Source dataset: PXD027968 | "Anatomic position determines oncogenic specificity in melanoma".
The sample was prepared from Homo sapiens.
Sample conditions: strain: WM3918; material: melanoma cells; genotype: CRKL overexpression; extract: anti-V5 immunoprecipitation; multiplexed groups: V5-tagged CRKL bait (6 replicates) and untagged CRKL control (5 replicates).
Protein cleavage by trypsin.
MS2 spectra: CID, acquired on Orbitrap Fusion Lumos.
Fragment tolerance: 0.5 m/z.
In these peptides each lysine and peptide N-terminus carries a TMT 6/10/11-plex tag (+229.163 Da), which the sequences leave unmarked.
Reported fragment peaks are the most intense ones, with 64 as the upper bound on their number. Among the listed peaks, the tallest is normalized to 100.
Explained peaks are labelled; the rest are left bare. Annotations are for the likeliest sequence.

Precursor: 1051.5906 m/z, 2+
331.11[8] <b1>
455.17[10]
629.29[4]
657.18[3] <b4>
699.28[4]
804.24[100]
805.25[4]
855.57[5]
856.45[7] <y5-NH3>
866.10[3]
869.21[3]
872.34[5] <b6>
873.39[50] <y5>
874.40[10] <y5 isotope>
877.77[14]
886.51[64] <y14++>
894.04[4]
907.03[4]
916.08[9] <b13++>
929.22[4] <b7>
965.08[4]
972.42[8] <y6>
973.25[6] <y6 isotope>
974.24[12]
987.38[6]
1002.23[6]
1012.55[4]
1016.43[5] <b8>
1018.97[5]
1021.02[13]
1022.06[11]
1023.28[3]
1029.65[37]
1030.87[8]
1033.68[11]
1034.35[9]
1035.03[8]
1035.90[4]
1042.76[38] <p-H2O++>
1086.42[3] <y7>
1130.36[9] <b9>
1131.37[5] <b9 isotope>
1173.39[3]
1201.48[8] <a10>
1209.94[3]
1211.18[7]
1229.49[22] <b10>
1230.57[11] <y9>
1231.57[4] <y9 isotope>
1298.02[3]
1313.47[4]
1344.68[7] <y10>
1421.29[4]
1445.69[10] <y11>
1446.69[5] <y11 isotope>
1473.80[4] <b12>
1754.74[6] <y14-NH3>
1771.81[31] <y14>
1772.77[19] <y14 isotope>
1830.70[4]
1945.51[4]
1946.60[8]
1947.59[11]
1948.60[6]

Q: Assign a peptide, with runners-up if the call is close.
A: TPTQTNGSNVPFKPR
Reliability: 0.99
Lower-ranked matches: none

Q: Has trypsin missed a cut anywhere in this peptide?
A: None present.

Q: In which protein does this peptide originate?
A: General transcription factor II-I (GTF2I, P78347), residues 703 to 717.

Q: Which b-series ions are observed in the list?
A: b1, b4, b6, b7, b8, b9, b10, b12 and b13.